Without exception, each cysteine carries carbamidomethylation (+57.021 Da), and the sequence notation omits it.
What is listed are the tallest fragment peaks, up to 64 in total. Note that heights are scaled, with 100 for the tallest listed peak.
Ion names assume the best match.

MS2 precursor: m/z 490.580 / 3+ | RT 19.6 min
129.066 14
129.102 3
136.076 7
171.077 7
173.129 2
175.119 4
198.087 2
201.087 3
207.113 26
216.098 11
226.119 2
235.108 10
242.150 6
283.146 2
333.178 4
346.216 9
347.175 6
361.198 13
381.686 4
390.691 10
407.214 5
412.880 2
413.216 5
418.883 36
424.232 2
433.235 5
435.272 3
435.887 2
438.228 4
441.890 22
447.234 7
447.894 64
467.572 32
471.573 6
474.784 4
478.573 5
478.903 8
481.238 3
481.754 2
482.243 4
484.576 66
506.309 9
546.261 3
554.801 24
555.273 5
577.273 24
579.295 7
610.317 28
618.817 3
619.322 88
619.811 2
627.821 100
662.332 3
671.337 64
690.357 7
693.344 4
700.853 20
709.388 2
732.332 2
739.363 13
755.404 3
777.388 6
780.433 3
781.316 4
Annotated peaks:
175.119: y1 +R
361.198: y2 +W
577.273: y4 +SE
690.357: y5 +I
777.388: y6 +S
579.295: y9^2+ +SRH
627.821: y10^2+ +P
418.883: y10^3+
671.337: y11^2+ +S
447.894: y11^3+
471.573: y12^3+ +A
129.066: b2 +GA
216.098: b3 +S
693.344: b7
347.175: b7^2+
390.691: b8^2+ +S
447.234: b9^2+ +I
555.273: b11^2+ +SE
618.817: y10-H2O^2+
662.332: y11-H2O^2+
198.087: b3-H2O
381.686: b8-H2O^2+
438.228: b9-H2O^2+
546.261: b11-H2O^2+
484.576: prec-H2O^3+
Proposed sequence: GASPSRHSISEWR 0.99
Modifications: none | Elemental formula: C62H96N22O20 | Monoisotopic mass: 1468.7171 Da | Backbone bonds with an ion: 9 of 12

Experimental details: The fragmentation method was HCD. The peptides are synthetic standards.